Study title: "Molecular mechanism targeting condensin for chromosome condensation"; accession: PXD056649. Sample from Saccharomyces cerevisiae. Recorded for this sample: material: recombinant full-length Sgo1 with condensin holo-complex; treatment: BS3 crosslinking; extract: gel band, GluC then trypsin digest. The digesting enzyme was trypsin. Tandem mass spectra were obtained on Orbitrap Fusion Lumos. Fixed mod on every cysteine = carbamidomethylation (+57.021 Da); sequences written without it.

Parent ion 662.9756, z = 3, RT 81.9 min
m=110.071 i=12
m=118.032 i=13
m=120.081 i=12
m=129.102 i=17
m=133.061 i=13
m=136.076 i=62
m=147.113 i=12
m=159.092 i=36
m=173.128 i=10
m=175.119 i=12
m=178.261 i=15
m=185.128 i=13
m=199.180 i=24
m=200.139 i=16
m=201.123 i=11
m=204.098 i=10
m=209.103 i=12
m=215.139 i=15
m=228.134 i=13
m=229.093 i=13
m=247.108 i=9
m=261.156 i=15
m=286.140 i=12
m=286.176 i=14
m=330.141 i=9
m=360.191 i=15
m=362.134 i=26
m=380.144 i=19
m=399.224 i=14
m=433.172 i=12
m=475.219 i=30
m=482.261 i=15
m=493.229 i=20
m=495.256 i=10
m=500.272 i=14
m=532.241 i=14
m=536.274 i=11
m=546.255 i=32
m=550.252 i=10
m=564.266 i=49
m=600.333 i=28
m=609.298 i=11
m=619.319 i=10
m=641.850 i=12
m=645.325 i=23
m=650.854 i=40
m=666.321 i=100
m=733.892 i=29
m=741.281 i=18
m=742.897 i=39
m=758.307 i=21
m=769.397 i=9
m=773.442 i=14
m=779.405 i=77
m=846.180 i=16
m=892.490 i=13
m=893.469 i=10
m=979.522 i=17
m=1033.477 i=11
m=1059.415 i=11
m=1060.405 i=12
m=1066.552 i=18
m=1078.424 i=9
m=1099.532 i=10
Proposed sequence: NNTANDQYSSILGNSFNK 99%
Formula: C83H127N25O32
Protein match: Condensin complex subunit 3 (YCG1, Q06680)
Location: 919-936
Taxon: Saccharomyces cerevisiae
Termini: one end was not made by the enzyme
Fragment assignments: 120.081 = Imm-F, 129.102 = y1-H2O, 136.076 = Imm-Y, 147.113 = y1, 229.093 = b2, 261.156 = y2, 330.141 = b3, 495.256 = y4, 609.298 = y5, 666.321 = y6, 741.281 = b7-NH3, 758.307 = b7, 779.405 = y7, 892.490 = y8, 979.522 = y9, 1066.552 = y10